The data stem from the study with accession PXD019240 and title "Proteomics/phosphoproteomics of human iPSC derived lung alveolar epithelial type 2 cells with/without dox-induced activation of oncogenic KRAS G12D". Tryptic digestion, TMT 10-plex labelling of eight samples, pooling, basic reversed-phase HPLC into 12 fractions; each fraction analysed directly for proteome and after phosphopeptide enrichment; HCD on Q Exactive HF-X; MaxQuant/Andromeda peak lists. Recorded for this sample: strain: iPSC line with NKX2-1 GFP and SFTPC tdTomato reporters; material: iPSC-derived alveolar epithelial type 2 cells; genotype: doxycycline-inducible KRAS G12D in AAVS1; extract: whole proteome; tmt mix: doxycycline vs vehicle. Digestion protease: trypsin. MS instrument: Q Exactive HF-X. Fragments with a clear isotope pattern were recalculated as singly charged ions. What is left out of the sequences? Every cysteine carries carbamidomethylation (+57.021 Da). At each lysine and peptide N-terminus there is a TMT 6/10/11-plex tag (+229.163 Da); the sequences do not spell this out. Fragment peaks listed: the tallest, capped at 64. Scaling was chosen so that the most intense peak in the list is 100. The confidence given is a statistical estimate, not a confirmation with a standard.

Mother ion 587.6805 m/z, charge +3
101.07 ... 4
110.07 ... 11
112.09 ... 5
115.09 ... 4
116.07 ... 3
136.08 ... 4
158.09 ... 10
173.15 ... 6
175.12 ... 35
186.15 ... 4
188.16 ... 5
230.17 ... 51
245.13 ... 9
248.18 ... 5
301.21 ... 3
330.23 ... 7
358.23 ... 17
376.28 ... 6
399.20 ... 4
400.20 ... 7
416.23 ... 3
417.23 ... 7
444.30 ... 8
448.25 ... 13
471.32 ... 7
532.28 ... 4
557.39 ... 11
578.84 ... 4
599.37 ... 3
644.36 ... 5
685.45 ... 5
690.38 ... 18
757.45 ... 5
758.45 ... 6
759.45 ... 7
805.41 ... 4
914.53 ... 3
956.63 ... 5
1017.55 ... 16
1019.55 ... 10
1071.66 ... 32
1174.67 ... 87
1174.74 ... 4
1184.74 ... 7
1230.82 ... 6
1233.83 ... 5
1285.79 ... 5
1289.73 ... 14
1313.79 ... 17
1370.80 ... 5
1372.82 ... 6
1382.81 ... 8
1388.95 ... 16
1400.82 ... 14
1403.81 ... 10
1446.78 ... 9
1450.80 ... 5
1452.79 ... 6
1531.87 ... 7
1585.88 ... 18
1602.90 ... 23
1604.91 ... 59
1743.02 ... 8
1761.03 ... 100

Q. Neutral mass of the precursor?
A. Subtract 1.00728 from the m/z and multiply the result by 3: 1760.020 Da.

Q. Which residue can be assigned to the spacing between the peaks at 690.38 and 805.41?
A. The gap equals 115.03 and corresponds to aspartate (D), which has a residue mass of 115.03.

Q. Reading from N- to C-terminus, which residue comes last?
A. Residue: arginine (R).

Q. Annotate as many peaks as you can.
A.
mz,ion
175.12,y1
448.25,y4
690.38,y6
805.41,y7
1403.81,y10
358.23,b1
471.32,b2
599.37,b3
956.63,b4
1071.66,b5
1184.74,b6
1313.79,b7
1400.82,b8
158.09,y1-NH3
245.13,y2-NH3
1382.81,b8-H2O
330.23,a1
1285.79,a7
1372.82,a8
1761.03,precursor
101.07,Q immonium
112.09,R-NH3 immonium
230.17,whole tag

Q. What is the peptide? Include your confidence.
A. QLQKDLESVSR (very strong)

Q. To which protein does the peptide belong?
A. Rab GTPase-binding effector protein 2 (RABEP2, Q9H5N1), residues 301 to 311.